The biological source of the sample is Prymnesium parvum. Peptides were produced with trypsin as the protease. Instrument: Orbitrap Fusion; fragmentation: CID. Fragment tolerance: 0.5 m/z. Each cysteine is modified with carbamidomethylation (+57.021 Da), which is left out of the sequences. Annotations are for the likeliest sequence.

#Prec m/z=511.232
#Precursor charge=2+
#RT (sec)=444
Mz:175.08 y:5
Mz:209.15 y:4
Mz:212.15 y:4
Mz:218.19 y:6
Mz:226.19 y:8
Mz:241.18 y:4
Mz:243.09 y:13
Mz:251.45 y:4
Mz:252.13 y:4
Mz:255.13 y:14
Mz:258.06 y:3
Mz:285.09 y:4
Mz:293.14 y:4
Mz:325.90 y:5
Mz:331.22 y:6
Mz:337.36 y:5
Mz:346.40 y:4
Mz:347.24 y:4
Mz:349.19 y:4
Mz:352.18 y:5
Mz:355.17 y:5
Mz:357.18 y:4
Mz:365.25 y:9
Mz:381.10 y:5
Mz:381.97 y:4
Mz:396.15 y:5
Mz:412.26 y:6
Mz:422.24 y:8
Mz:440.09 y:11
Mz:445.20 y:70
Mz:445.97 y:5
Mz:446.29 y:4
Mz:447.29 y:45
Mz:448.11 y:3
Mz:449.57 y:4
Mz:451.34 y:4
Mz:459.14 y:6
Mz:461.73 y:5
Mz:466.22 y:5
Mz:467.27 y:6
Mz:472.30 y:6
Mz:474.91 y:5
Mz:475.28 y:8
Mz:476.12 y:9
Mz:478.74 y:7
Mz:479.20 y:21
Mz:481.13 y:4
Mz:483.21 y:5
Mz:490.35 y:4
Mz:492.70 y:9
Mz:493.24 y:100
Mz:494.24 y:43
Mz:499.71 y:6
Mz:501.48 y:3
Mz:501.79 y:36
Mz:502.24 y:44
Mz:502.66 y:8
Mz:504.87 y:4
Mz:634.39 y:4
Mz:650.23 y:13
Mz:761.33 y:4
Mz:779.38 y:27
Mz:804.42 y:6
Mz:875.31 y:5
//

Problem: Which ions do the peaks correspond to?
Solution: y2 = 218.19, b2 = 243.09, y3-H2O = 347.24, b3-NH3 = 355.17, y3 = 365.25, y8-H2O^2 = 445.20, y4 = 494.24, prec-H2O^2 = 502.24, y6 = 650.23, y7-H2O = 761.33, y7 = 779.38, b7 = 804.42, b8 = 875.31

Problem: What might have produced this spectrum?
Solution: NQEGVEM(ox)AK
Reliability: 99%
Could also be: n/a

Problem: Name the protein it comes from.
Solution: NADP-dependent oxidoreductase domain-containing protein (AB1Y20_005318, A0AB34J3Y8), residues 71 to 79.

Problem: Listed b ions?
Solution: b2, b7 and b8.